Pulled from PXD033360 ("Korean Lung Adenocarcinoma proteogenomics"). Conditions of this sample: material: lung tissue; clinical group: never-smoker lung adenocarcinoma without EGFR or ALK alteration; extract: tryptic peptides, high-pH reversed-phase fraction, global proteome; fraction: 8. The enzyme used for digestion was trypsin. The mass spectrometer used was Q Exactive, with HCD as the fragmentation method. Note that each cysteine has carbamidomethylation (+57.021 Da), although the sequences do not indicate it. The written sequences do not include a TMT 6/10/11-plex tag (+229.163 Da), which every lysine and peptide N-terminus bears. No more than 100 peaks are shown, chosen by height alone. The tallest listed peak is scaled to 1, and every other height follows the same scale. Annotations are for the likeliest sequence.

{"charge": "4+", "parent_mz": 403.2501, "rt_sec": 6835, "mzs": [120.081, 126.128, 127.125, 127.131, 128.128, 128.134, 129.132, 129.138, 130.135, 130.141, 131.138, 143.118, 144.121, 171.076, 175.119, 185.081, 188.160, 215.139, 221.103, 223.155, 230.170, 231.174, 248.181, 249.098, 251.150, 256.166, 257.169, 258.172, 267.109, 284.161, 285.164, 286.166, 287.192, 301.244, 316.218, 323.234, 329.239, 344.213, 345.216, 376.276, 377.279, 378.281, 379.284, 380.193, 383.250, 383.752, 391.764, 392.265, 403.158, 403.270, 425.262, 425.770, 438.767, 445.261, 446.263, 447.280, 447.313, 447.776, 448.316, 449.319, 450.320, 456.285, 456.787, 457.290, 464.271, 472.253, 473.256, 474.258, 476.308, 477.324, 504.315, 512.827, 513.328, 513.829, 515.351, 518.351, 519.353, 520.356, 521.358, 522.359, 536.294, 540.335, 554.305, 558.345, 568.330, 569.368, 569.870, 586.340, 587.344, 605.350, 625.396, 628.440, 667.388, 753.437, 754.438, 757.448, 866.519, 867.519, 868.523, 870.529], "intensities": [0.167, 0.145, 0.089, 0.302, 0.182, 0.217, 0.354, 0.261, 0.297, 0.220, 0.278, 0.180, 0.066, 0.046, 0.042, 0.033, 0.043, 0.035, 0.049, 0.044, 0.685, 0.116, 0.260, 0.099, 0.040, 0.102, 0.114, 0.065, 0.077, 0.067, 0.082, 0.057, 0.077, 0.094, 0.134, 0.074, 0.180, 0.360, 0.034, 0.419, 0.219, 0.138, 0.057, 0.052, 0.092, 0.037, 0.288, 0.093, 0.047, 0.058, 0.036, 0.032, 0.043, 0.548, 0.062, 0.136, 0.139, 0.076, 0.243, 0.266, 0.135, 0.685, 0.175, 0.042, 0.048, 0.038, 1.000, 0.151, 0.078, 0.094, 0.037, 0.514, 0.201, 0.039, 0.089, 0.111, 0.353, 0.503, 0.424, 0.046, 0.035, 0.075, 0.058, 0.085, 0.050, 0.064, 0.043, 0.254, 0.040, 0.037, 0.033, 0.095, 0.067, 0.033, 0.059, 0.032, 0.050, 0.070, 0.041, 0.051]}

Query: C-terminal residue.
Lysine, written K.

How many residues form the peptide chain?
A total of 10 residues.

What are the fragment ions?
b3 = 473.256; cleaved tag = 230.170; y5(2+) = 456.285; a3 = 445.261; y6(2+) = 512.827; y1 = 376.276; b2 = 344.213; tag reporter = 129.132; tag reporter = 127.131; tag reporter = 130.135; y4(2+) = 391.764; tag reporter = 131.138; tag reporter = 129.138; b4 = 586.340; tag reporter = 130.141; y1 isotope = 377.279; tag reporter = 128.134; y6(2+) isotope = 513.328; tag reporter = 128.128; y5(2+) isotope = 456.787; b3 isotope = 474.258; tag reporter = 126.128; y5-H2O(2+) = 447.280; a2 = 316.218; cleaved tag isotope = 231.174; int(EH-H2O) = 249.098; y3-NH3 = 628.440; y4(2+) isotope = 392.265; y4-NH3(2+) = 383.250; y2-NH3 = 515.351; tag reporter = 127.125; a4 = 558.345; b1 = 287.192; int(EH) = 267.109; y3(2+) = 323.234; y7(2+) = 569.368; a3 isotope = 446.263; int(LEH) = 380.193; b4-H2O = 568.330; int(HI-CO) = 223.155; y7(2+) isotope = 569.870; y5(2+) 2nd isotope = 457.290; int(HI) = 251.150; b4 isotope = 587.344; y6(2+) 2nd isotope = 513.829; y6-NH3(2+) = 504.315; y4-NH3(2+) isotope = 383.752; int(EHIR) = 536.294; b2 isotope = 345.216

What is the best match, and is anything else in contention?
GGELLEHIRK
Match confidence: 0.99
Not ruled out: none

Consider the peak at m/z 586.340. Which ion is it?
m/z: 586.340 | Ion: b4 | Description: the first 4 residues (GGEL), charge 1+

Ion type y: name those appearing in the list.
y1, y3, y4, y5, y6 and y7.

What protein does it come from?
Ribosomal protein S6 kinase alpha-4 (RPS6KA4, O75676), residues 488 to 497.

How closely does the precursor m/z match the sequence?
Error in ppm: -0.3 (calculated m/z 403.2502).